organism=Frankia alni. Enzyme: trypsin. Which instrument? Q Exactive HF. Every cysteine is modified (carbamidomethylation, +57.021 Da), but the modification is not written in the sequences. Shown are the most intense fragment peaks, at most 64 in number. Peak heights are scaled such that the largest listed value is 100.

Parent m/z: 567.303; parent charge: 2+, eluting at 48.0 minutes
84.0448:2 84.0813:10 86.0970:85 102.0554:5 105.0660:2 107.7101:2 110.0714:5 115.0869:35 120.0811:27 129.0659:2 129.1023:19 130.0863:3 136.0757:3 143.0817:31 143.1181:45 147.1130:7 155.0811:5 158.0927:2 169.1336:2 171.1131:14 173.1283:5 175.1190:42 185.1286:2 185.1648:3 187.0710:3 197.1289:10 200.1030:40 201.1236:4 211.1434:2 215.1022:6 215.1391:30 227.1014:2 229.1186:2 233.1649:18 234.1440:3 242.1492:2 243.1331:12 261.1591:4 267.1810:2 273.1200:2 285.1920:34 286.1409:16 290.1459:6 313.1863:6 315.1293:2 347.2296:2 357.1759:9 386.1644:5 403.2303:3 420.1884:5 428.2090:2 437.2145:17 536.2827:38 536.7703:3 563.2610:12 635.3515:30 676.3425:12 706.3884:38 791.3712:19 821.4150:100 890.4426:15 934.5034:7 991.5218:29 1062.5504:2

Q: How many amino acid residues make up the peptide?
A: 11 residues long.

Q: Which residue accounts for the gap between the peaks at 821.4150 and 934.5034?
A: A gap of 113.0884 fits leucine or isoleucine (L/I), residue mass 113.0841.

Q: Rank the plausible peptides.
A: AAGIDAVVFDR [confident]

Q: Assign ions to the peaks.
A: 175.1190 y1, 290.1459 y2, 437.2145 y3, 536.2827 y4, 635.3515 y5, 706.3884 y6, 821.4150 y7, 934.5034 y8, 991.5218 y9, 1062.5504 y10, 143.0817 b2, 200.1030 b3, 313.1863 b4, 158.0927 y1-17, 273.1200 y2-17, 420.1884 y3-17, 115.0869 a2, 285.1920 a4, 129.0659 int(AG), 143.1181 int(GI-28), 171.1131 int(GI), 187.0710 int(DA), 201.1236 int(ID-28), 229.1186 int(ID), 242.1492 int(AGI), 286.1409 int(GID), 357.1759 int(AGID), 86.0970 imm. L/I, 120.0811 imm. F

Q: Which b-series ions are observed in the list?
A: b2, b3 and b4.

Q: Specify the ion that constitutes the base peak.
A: The peak at m/z 821.4150 is y7: the last 7 residues (DAVVFDR), charge 1+.

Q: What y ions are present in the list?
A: y1, y2, y3, y4, y5, y6, y7, y8, y9 and y10.